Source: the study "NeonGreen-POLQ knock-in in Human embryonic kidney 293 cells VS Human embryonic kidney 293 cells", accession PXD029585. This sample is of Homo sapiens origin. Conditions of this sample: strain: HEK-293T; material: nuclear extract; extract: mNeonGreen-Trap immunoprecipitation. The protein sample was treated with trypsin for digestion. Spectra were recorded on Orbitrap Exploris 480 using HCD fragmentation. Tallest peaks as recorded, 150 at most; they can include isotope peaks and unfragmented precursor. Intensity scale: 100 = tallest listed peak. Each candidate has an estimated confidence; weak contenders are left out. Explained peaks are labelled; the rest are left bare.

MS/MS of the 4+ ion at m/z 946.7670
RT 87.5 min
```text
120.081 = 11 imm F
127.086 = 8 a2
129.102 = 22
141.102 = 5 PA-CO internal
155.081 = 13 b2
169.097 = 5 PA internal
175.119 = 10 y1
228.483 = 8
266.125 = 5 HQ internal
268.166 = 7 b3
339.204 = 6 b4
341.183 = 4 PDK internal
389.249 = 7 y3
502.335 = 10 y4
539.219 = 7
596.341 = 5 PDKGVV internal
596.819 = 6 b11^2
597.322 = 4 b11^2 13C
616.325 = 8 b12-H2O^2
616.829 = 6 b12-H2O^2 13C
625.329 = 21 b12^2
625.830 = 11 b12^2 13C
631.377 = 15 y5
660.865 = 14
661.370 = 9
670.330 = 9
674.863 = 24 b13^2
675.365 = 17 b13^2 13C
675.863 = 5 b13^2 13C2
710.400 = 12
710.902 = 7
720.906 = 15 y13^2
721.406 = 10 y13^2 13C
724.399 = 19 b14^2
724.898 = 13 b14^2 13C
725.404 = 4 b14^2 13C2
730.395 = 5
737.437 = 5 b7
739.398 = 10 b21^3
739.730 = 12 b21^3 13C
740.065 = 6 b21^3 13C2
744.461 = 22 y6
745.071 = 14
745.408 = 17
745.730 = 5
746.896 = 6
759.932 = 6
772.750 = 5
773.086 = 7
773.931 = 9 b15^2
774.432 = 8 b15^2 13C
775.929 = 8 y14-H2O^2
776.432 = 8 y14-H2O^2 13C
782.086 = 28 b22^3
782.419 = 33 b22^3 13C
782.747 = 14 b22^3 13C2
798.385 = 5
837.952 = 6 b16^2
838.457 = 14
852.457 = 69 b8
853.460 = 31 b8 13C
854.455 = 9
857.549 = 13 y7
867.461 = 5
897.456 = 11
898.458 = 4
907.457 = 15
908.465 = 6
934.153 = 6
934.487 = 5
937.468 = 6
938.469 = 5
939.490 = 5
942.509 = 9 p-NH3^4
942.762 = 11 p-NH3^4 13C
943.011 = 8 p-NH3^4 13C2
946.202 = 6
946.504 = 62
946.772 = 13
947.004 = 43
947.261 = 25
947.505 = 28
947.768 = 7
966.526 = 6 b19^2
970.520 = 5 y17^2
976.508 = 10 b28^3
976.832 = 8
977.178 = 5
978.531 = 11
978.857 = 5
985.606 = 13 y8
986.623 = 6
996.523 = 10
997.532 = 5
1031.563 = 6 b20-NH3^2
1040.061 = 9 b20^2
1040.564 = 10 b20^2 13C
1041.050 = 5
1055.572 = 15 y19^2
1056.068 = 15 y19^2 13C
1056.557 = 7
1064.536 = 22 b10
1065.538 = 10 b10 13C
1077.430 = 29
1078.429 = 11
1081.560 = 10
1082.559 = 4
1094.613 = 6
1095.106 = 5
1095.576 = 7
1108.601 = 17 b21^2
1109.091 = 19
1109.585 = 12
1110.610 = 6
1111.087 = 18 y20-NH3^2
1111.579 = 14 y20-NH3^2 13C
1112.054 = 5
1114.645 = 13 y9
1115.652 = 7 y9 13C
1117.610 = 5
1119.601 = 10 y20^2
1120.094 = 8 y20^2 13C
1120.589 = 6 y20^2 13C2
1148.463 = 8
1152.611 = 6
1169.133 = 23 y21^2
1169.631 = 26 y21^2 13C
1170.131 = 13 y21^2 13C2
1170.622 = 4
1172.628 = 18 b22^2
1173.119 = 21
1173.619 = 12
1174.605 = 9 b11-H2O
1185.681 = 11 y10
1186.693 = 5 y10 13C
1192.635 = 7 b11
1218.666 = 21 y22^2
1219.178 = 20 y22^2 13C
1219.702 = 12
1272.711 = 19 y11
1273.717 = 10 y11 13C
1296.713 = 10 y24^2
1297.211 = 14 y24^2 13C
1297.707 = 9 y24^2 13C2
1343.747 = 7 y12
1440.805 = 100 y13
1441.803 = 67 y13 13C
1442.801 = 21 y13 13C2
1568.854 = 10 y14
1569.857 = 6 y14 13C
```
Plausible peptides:
#1 GPLAIREDPDKGVVVQGLSFHQPASAEQLLEILTR, probability 99%
Modified residues: none
Molecular formula: C168H275N47O52
Monoisotopic mass: 3783.0319 Da
Precursor error: +1.8 ppm
Bond coverage: 28 of 34
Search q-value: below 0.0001
From protein: Kinesin-like protein KIF18B (KIF18B, Q86Y91)
Precursor neutral mass: 3783.039 Da
Order taken from the database: G1-P2, I5-E7, P9-D10, G17-L18, L33-T34